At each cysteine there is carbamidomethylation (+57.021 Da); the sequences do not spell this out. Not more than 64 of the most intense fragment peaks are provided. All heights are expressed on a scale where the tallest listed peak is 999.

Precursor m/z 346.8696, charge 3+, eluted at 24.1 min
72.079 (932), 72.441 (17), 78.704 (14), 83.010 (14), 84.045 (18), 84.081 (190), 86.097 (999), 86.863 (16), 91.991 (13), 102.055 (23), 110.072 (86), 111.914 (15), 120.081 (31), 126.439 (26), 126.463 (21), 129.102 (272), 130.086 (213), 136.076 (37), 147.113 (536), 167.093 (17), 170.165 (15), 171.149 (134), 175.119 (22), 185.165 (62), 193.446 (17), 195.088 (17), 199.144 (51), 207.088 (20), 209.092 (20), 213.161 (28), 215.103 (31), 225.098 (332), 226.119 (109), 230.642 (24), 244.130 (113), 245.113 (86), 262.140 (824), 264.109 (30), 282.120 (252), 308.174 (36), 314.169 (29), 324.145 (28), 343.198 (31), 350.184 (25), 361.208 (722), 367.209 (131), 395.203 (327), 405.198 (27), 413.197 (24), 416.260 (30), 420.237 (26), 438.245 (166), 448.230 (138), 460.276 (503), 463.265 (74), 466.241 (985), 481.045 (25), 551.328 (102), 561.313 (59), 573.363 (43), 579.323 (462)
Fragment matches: y1 147.113, y2 262.140, y3 361.208, y4 460.276, y4++ 230.642, y5 573.363, b2 225.098, b3 282.120, b4 395.203, b5 466.241, b6 579.323, y1-H2O 129.102, y1-NH3 130.086, y2-H2O 244.130, y2-NH3 245.113, y3-H2O 343.198, b2-H2O 207.088, b3-H2O 264.109, b5-H2O 448.230, b6-H2O 561.313, a4 367.209, a5 438.245, a6 551.328, int(HG-CO) 167.093, int(VV-CO) 171.149, int(LV-CO) 185.165, int(HG) 195.088, int(VV) 199.144, int(LV) 213.161, int(VD) 215.103, int(HGL) 308.174, int(VVD) 314.169, imm. V 72.079, imm. K-NH3 84.081, imm. L/I 86.097, imm. H 110.072
Proposed peptides:
- SHGLALVVDK [firm]
PTMs: none
Monoisotopic mass: 1037.5869 Da
Intensity explained: 93%
Bonds covered: 8 of 9
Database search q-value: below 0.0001
Order not shown by the fragments: S1-H2

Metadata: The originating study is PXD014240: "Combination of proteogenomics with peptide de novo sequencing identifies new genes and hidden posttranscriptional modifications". Sample origin: Sordaria macrospora. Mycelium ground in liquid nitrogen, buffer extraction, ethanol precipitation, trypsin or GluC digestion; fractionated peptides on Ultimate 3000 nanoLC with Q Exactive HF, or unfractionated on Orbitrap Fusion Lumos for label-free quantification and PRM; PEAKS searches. Sample details: strain: R19027 (wild type); genotype: wild type; genome: PRJNA391581; material: mycelium; time: 7 days; medium: BMM liquid medium; method: trypsin digestion, pH 8. Peptides were generated by digestion with trypsin.